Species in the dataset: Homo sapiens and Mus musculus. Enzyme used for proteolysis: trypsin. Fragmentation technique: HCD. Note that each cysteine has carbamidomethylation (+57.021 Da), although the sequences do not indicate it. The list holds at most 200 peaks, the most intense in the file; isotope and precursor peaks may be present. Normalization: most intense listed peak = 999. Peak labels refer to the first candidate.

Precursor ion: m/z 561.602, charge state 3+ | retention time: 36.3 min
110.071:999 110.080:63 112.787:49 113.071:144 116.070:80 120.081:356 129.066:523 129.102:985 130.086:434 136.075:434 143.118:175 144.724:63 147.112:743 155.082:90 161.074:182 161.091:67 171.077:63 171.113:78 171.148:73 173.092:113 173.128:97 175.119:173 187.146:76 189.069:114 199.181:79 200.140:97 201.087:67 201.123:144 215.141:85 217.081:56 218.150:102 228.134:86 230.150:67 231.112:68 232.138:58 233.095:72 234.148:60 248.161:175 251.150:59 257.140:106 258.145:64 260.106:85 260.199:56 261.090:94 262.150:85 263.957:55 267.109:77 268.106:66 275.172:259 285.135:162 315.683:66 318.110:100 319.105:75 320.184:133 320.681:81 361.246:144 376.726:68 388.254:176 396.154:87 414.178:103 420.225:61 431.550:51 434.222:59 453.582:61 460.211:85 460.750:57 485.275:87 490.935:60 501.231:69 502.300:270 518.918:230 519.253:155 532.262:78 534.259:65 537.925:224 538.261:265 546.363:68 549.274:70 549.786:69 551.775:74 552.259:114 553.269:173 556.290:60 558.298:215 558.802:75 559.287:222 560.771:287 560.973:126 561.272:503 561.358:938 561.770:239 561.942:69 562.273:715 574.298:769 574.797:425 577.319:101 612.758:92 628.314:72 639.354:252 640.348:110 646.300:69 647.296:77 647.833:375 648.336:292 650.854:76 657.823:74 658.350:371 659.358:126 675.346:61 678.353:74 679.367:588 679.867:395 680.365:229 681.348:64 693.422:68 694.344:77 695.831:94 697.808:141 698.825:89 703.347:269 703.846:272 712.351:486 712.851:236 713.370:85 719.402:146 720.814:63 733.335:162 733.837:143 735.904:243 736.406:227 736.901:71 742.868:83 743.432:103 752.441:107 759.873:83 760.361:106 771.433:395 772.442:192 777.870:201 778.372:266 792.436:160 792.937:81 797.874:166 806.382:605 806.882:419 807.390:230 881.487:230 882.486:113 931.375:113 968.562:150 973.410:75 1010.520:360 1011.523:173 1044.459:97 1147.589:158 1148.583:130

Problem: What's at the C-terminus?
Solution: Lysine, K.

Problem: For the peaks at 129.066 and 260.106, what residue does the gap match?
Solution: Between the peaks lies a gap of 131.040, matching methionine (M), for which the residue mass is 131.040.

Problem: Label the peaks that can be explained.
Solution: y1 = 147.11; y2 = 218.15; y3 = 275.17; y4 = 388.25; y5 = 502.30; y6 = 639.35; y6++ = 320.18; y7 = 752.44; y7++ = 376.73; y8 = 881.49; y9 = 1010.52; y10 = 1147.59; y10++ = 574.30; y11++ = 647.83; y12++ = 712.35; y13++ = 777.87; y13+++ = 518.92; y14++ = 806.38; y14+++ = 537.93; b2 = 129.07; b3 = 260.11; b8 = 931.38; b9 = 1044.46; b13++ = 733.34; y1-H2O = 129.10; y1-NH3 = 130.09; y2-H2O = 200.14; y2-NH3 = 201.12; y5-NH3 = 485.28; y12-H2O++ = 703.35; y12-NH3++ = 703.85; y14-NH3++ = 797.87; LG-CO internal = 143.12; GM-CO internal = 161.07; LG internal = 171.11; GM internal = 189.07; NL internal = 228.13; ME-CO internal = 233.10; LH internal = 251.15; FH-CO internal = 257.14; ME internal = 261.09; HE internal = 267.11; FH internal = 285.14; GME internal = 318.11; HEE internal = 396.15; EFH internal = 414.18; Imm-H = 110.07; Imm-F = 120.08; y13+++ isotope = 519.25; y14+++ isotope = 538.26; y10++ isotope = 574.80; y11++ isotope = 648.34; y12++ isotope = 712.85; b13++ isotope = 733.84; y13++ isotope = 778.37; y14++ isotope = 806.88; y14++ 2nd isotope = 807.39; y8 isotope = 882.49; y9 isotope = 1011.52; y10 isotope = 1148.58

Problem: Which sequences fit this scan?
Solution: AGMEFHEELHNLGAK 0.99